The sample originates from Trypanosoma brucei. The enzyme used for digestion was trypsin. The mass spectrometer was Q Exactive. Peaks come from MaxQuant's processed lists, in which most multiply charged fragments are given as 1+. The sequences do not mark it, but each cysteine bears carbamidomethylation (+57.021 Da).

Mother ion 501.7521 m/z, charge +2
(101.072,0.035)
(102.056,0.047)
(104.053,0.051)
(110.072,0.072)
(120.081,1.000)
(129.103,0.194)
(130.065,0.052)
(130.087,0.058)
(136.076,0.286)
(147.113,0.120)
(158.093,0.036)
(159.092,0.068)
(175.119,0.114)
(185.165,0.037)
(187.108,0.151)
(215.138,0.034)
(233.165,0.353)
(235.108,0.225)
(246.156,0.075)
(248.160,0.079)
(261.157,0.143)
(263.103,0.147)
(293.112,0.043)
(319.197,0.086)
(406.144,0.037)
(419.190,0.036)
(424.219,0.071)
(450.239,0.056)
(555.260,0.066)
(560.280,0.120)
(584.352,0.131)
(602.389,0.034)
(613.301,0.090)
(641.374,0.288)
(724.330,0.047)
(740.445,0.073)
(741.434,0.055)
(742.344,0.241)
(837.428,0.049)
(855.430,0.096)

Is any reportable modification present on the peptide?
None to report.

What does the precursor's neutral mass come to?
Neutral mass = 2 × (m/z − 1.00728) = 1001.490 Da.

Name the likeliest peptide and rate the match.
FLEYMATK (prob. 0.99)

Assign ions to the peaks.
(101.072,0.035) unassigned
(102.056,0.047) imm. E
(104.053,0.051) imm. M
(110.072,0.072) unassigned
(120.081,1.000) imm. F
(129.103,0.194) y1-18
(130.065,0.052) unassigned
(130.087,0.058) y1-17
(136.076,0.286) imm. Y
(147.113,0.120) y1
(158.093,0.036) unassigned
(159.092,0.068) unassigned
(175.119,0.114) unassigned
(185.165,0.037) unassigned
(187.108,0.151) unassigned
(215.138,0.034) unassigned
(233.165,0.353) a2
(235.108,0.225) unassigned
(246.156,0.075) unassigned
(248.160,0.079) y2
(261.157,0.143) b2
(263.103,0.147) unassigned
(293.112,0.043) int(EY)
(319.197,0.086) y3
(406.144,0.037) unassigned
(419.190,0.036) unassigned
(424.219,0.071) unassigned
(450.239,0.056) y4
(555.260,0.066) unassigned
(560.280,0.120) unassigned
(584.352,0.131) unassigned
(602.389,0.034) unassigned
(613.301,0.090) y5
(641.374,0.288) unassigned
(724.330,0.047) y6-18
(740.445,0.073) unassigned
(741.434,0.055) unassigned
(742.344,0.241) y6
(837.428,0.049) unassigned
(855.430,0.096) y7

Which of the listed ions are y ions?
y1, y2, y3, y4, y5, y6 and y7.

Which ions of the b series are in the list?
b2.

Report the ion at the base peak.
m/z 120.081 is labelled imm. F, which refers to the immonium ion of phenylalanine.

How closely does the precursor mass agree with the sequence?
The expected m/z is 501.7519, making the error +0.4 ppm.